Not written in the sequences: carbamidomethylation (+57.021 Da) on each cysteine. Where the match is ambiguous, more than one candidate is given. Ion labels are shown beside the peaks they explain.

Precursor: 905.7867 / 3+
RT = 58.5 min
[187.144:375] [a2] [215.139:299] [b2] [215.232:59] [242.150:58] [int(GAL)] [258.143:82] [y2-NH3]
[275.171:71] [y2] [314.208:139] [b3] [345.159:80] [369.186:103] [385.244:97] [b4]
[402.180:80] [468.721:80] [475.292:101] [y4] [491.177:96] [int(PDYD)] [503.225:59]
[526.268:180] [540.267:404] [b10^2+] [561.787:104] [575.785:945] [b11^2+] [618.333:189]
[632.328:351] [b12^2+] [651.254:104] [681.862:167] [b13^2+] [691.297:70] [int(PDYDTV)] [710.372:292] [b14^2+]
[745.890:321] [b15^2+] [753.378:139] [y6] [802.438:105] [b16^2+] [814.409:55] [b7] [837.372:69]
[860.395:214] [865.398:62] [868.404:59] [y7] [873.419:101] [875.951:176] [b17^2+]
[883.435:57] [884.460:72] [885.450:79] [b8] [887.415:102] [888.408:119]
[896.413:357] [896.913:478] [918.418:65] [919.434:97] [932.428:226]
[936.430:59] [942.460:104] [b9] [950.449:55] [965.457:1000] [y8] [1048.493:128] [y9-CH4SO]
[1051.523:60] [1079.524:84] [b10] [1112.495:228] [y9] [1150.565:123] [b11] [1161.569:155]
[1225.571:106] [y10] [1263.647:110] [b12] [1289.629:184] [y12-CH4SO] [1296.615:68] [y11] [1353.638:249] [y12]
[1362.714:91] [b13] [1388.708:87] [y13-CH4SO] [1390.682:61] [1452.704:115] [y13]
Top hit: TIVAYHEAGHAIVGALM(+15.99)PDYDTVQK
Est. probability: 99%
Other possibilities: none
Formula: C121H187N31O38S
Calculated monoisotopic mass: 2714.3374 Da
Mass error: +0.3 ppm
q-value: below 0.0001
Protein: FtsH protease (FTSH, D8LBE1)
Residues the ladder does not order: T1-I2, Y5-E7, Y20-D21, T22-V23, Q24-K25

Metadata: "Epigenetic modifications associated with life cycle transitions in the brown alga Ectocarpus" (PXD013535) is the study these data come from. The sample was taken from Ectocarpus siliculosus. Recorded for this sample: strain: Ec32; material: histones from isolated nuclei; extract: acid-extracted histones, SDS-PAGE gel band, protease digest. Digestion enzyme: trypsin. Run on Q Exactive HF-X, fragmented with HCD.